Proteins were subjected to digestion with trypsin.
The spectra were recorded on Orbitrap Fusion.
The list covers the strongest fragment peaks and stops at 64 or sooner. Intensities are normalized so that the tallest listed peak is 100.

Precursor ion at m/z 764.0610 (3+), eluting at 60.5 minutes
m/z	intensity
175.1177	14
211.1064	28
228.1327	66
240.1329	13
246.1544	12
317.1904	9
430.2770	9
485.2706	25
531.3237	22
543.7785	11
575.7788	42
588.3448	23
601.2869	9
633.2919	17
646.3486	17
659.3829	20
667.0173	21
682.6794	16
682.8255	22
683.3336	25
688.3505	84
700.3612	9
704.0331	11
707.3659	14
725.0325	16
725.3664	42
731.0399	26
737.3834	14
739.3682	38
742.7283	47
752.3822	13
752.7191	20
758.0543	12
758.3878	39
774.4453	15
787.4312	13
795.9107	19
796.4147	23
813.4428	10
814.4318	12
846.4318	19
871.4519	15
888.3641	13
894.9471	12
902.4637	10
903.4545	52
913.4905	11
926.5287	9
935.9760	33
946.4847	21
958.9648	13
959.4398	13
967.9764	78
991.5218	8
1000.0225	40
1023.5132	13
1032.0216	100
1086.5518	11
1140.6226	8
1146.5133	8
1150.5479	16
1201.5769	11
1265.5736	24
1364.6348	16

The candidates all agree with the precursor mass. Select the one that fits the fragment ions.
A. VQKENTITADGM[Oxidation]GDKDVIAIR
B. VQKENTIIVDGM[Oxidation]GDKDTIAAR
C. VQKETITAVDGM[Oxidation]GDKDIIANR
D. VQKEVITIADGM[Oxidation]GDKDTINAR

Answer: B
Matching b and y ions: 11 for A, 26 for B, 6 for C and 7 for D.

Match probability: 99%
Peak annotations: 175.1177 = y1, 211.1064 = b2-NH3, 228.1327 = b2, 246.1544 = y2, 317.1904 = y3, 430.2770 = y4, 485.2706 = b4, 531.3237 = y5, 543.7785 = y11-CH4SO^2, 575.7788 = y11^2, 633.2919 = y12^2, 646.3486 = y6, 682.8255 = y13^2, 683.3336 = b6-NH3, 688.3505 = y19^3, 700.3612 = b6, 707.3659 = y14-CH4SO^2, 731.0399 = y20^3, 739.3682 = y14^2, 742.7283 = precursor-CH4SO^3, 758.0543 = precursor-H2O^3, 758.3878 = precursor-NH3^3, 774.4453 = y7, 795.9107 = y15^2, 796.4147 = b7-NH3, 813.4428 = b7, 814.4318 = y16-CH4SO^2, 846.4318 = y16^2, 871.4519 = y17-CH4SO^2, 894.9471 = y17-NH3^2, 903.4545 = y17^2, 926.5287 = b8, 935.9760 = y18-CH4SO^2, 946.4847 = y9, 958.9648 = y18-H2O^2, 967.9764 = y18^2, 1000.0225 = y19-CH4SO^2, 1023.5132 = y19-NH3^2, 1032.0216 = y19^2, 1086.5518 = y11-CH4SO, 1140.6226 = b10, 1150.5479 = y11, 1201.5769 = y12-CH4SO, 1265.5736 = y12, 1364.6348 = y13